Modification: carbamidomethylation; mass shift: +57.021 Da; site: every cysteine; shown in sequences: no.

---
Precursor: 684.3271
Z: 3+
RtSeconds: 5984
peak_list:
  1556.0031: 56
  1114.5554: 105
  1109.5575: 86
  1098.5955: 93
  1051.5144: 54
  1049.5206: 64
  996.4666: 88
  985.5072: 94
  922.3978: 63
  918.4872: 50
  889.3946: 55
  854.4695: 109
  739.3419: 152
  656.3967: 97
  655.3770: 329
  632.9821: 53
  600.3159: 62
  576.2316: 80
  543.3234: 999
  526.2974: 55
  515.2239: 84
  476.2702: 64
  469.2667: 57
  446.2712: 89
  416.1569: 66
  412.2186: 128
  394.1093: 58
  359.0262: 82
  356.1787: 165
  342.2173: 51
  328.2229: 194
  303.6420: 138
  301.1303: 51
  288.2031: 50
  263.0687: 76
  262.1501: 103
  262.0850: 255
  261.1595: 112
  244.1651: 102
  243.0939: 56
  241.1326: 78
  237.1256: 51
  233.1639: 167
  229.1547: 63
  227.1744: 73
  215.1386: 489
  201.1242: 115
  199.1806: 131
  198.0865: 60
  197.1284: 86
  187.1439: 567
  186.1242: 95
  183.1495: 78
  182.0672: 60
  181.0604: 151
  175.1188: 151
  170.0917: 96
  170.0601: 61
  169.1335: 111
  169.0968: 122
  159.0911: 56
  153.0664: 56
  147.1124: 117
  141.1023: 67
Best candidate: NM(ox)VDYHLIM(ox)DMIPAISR (55%); alternatively NM(ox)VDYHLIMDM(ox)IPAISR (45%)
The peaks do not settle the modification site.
Protein match: RNA cytidine acetyltransferase (NAT10, Q9H0A0) | Location: 831-847
Annotation for the first candidate: 543.3234 (y5), 262.0850 (b2), 175.1188 (y1), 262.1501 (y2), 985.5072 (y9-CH4SO), 1098.5955 (y10-CH4SO), 446.2712 (y4), 515.2239 (int VDYH), 416.1569 (int DYH), 198.0865 (b2-CH4SO), 394.1093 (int M(ox)DM), 526.2974 (y5-NH3)

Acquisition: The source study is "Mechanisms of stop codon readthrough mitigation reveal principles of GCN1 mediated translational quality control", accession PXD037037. The study's record names Caenorhabditis elegans and Homo sapiens. The enzyme used for digestion was trypsin. Spectra from Q Exactive HF, fragmentation method HCD.